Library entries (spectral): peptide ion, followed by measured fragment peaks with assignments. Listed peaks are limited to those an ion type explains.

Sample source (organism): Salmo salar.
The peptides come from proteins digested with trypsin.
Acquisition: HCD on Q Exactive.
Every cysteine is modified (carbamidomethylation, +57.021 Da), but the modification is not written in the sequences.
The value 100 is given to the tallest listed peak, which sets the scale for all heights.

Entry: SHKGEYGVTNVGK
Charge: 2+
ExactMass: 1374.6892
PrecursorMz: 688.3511
peakList:
- [102.055, 5, "immonium E"]
- [110.072, 18, "immonium H"]
- [129.102, 37, "y1-H2O"]
- [130.086, 12, "y1-NH3"]
- [136.075, 5, "immonium Y"]
- [147.113, 17, "y1"]
- [186.123, 16, "y2-H2O"]
- [197.103, 9, "a2"]
- [204.134, 39, "y2"]
- [207.087, 7, "b2-H2O"]
- [225.098, 100, "b2"]
- [303.203, 13, "y3"]
- [353.190, 7, "b3"]
- [521.247, 9, "b5-H2O"]
- [576.308, 17, "y11^2+"]
- [837.445, 10, "y8"]
- [1073.500, 9, "b10"]
- [1151.602, 8, "y11"]
- [1152.601, 11, "y11 isotope"]
Assignment confidence: near certain